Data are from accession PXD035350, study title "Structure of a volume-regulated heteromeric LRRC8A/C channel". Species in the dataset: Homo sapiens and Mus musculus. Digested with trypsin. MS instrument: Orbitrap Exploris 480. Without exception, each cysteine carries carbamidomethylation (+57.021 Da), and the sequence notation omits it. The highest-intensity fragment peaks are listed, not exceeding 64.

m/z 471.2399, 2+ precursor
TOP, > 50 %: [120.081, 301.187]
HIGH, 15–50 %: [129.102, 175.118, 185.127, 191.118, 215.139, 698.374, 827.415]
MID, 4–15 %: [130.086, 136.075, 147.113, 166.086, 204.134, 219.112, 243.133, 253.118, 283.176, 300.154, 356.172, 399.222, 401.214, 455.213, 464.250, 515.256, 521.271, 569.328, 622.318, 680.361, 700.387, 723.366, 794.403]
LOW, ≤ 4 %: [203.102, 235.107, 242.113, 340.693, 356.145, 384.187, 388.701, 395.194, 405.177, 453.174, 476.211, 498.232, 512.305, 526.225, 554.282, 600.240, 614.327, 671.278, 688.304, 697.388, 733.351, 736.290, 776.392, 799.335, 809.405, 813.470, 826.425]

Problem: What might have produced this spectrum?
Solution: FATTGYPGK, 99%

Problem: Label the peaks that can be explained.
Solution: 147.11 y1, 204.13 y2, 301.19 y3, 464.25 y4, 521.27 y5, 622.32 y6, 723.37 y7, 794.40 y8, 219.11 b2, 129.10 y1-H2O, 130.09 y1-NH3, 283.18 y3-H2O, 776.39 y8-H2O, 388.70 y8-H2O++, 191.12 a2, 203.10 internal-TT, 120.08 Imm-F, 136.08 Imm-Y